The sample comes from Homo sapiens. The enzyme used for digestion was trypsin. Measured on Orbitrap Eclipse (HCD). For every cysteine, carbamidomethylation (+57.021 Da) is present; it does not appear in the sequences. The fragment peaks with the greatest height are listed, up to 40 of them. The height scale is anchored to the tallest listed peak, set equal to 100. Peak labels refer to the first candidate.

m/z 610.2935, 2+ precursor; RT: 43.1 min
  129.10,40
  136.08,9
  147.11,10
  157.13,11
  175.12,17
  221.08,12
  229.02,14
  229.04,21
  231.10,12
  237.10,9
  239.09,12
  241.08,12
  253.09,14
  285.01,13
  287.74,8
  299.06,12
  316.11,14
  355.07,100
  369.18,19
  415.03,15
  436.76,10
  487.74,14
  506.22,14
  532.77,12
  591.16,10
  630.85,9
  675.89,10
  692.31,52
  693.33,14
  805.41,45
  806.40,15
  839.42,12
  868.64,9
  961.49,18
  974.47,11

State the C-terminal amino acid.
Arginine, symbol R.

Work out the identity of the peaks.
175.12	y(1) +R
506.22	y(4) +SED
692.31	y(6) +SV
805.41	y(7) +I
961.49	y(9) +GV
316.11	b(3) +EEG
241.08	b(2)-H2O
231.10	a(2)

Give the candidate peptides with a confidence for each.
EEGVISVSEDR
Reliability: very high, 99%

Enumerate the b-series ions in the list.
b3.

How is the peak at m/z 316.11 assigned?
Assignment for m/z 316.11: b(3), i.e. the first 3 residues (EEG), charge 1+.